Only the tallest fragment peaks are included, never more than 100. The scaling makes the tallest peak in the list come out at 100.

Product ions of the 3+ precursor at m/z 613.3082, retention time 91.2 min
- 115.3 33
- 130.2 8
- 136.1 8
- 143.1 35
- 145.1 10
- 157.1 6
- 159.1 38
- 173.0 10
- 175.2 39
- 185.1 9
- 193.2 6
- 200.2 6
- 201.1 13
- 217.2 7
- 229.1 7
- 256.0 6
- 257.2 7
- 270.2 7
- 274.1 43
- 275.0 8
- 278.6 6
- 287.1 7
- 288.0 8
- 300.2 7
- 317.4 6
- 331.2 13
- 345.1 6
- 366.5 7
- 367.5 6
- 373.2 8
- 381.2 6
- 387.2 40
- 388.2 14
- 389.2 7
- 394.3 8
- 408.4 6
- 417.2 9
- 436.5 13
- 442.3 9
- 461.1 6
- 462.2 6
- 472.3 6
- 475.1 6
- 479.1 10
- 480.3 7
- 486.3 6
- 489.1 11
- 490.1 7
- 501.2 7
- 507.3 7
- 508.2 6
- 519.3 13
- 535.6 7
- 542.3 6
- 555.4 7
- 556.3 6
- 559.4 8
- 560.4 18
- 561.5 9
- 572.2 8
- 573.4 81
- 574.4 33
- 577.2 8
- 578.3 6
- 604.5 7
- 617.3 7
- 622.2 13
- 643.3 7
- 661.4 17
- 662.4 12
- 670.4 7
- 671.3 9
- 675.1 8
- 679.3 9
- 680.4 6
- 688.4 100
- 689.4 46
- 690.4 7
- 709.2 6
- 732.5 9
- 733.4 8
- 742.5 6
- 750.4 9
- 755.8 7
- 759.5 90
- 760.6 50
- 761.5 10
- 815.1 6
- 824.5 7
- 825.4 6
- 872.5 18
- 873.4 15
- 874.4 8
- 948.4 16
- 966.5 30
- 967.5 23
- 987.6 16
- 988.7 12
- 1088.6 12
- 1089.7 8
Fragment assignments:
* 175.2 = y1
* 274.1 = y2
* 387.2 = y3
* 573.4 = y4
* 688.4 = y5
* 759.5 = y6
* 872.5 = y7
* 987.6 = y8
* 1088.6 = y9
* 143.1 = b2
* 200.2 = b3
* 507.3 = b6
* 679.3 = b8
* 750.4 = b9
* 966.5 = b11
* 157.1 = y1-18
* 257.2 = y2-17
* 555.4 = y4-18
* 560.4 = b7-18
* 661.4 = b8-18
* 417.2 = b10-18(2+)
* 948.4 = b11-18
* 136.1 = imm(Y)
* 159.1 = imm(W)
* 388.2 = y3 M+1
* 574.4 = y4 M+1
* 689.4 = y5 M+1
* 760.6 = y6 M+1
* 967.5 = b11 M+1
* 988.7 = y8 M+1
* 1089.7 = y9 M+1
Plausible peptides:
#1 AAGSGYATATDLADWLVR (confident, 99%)
Modified residues: none
Precursor error: +1.2 ppm
Matched intensity: 60%
Bonds covered: 13 of 17
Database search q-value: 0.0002
Protein: Argininosuccinate lyase (argH, A9W714)
Species: Methylorubrum extorquens
Observed mass: 1836.903 Da

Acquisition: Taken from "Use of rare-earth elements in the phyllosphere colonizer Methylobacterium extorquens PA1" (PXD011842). Sample species: Methylorubrum extorquens PA1. Recorded for this sample: strain: PA1; material: bacterial cells. Peptides were produced with trypsin as the protease. Instrument = Orbitrap Fusion; fragmentation = HCD. MS2 resolution: low (0.5 m/z tolerance).